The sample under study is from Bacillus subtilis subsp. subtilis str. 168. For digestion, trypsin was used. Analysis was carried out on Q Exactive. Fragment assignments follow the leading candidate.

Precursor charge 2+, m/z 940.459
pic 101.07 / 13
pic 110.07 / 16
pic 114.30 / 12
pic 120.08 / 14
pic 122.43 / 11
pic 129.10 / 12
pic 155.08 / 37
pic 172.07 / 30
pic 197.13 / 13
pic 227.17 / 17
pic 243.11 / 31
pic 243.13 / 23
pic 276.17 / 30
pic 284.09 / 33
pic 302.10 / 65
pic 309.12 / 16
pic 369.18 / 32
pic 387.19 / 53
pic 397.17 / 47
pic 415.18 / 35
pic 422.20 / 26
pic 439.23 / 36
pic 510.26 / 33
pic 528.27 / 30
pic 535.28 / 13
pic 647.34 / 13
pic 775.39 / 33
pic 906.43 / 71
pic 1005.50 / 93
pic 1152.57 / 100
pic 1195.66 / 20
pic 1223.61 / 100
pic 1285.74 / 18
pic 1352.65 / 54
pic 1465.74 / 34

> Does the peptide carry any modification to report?
Modifications to report: none.

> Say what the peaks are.
y10 = 1223.61, y9 = 1152.57, y8 = 1005.50, y7 = 906.43, b3 = 302.10, y11 = 1352.65, a4 = 387.19, b4-H2O = 397.17, b4 = 415.18, y12 = 1465.74, b3-H2O = 284.09, b5-H2O = 510.26, y6 = 775.39, y2 = 276.17, b5 = 528.27, internal-LE = 243.13, internal-IL = 227.17, F immonium = 120.08, y5 = 647.34, Q immonium = 101.07

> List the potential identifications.
EGDILEAFVMQEIERT
Est. probability: 99%

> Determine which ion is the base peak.
m/z 1223.61: y10, the last 10 residues (AFVMQEIERT), charge 1+.

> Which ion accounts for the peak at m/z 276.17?
What appears at m/z 276.17 is y2, namely the last 2 residues (RT), charge 1+.